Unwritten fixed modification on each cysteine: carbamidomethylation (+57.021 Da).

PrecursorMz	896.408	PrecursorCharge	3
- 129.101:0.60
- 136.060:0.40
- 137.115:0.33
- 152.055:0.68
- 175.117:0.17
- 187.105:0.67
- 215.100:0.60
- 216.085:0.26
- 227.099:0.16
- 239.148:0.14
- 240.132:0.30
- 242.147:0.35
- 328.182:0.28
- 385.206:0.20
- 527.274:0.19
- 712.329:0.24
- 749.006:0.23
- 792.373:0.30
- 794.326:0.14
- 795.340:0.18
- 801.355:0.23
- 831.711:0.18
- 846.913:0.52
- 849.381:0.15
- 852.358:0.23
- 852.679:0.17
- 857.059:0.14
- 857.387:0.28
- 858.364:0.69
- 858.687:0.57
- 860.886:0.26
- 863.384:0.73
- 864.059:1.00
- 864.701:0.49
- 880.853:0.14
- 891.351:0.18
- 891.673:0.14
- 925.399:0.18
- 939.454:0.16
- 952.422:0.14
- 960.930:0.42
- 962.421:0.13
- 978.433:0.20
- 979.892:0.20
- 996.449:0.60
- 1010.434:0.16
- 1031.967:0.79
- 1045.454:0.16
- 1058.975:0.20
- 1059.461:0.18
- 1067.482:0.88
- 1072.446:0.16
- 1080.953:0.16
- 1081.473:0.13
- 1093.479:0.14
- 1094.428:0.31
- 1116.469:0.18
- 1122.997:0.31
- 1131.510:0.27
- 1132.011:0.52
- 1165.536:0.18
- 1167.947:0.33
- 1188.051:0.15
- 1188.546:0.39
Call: unidentified
Precursor neutral mass: 2686.202 Da

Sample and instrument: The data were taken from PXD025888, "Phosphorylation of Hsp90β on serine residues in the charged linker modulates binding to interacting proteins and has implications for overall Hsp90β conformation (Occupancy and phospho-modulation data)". The sample derives from Homo sapiens. Acquired on Orbitrap Fusion.